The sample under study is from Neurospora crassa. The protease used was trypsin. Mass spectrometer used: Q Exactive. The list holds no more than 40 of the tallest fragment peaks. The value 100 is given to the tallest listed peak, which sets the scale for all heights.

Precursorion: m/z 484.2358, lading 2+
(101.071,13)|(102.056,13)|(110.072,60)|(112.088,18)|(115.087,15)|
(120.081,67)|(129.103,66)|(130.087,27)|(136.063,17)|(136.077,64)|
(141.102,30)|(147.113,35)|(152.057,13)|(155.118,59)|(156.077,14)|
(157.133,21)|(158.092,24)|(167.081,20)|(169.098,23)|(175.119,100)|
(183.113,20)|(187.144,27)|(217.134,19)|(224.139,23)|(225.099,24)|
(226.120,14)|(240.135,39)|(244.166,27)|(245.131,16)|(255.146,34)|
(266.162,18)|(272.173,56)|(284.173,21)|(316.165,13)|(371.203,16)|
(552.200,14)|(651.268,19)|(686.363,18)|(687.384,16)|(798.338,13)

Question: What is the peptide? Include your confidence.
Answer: S[Phospho]IGPFAAPK
ID confidence: 0.99

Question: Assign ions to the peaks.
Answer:
y1	147.113
y2	244.166
y7	687.384
y1-H2O	129.103
y1-NH3	130.087
b2-H3PO4	183.113
b3-H3PO4	240.135
int. PFA	316.165
F immonium	120.081

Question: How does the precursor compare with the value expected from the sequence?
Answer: The calculated m/z equals 484.2361; accordingly, the error equals -0.6 ppm.

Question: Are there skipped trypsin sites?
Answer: Missed sites: 0.